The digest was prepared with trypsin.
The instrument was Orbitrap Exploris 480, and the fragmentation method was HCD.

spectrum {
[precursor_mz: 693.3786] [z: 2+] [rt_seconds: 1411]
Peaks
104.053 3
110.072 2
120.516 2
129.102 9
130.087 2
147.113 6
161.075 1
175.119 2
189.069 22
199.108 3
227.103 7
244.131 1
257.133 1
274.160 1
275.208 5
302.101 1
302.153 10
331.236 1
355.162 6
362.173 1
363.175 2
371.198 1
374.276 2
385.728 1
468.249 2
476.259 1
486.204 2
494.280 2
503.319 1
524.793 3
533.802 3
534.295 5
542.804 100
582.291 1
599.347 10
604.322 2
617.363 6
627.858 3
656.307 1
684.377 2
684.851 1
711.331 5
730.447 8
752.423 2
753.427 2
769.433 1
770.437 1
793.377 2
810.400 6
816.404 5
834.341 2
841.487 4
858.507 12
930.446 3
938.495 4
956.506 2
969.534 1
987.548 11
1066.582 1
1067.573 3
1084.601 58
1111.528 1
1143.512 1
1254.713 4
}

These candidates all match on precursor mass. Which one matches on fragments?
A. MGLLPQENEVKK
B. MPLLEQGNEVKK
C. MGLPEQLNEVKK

C, i.e. MGLPEQLNEVKK.

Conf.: 99%
Matched peaks: y1 at 147.113, y2 at 275.208, y3 at 374.276, y4 at 503.319, y5 at 617.363, y6 at 730.447, y7 at 858.507, y8 at 987.548, y8^2+ at 494.280, y9 at 1084.601, y9^2+ at 542.804, y10^2+ at 599.347, y11 at 1254.713, y11^2+ at 627.858, b2 at 189.069, b3 at 302.153, b6 at 656.307, y1-18 at 129.102, y1-17 at 130.087, y8-18 at 969.534, y9-18 at 1066.582, y9-17 at 1067.573, y9-18^2+ at 533.802, y9-17^2+ at 534.295, a2 at 161.075, a3 at 274.160, precursor-18^2+ at 684.377, internal PE-28 at 199.108, internal PE at 227.103, internal PEQ at 355.162, internal LPEQ at 468.249, internal PEQLN at 582.291, internal PEQLNE at 711.331, imm. M at 104.053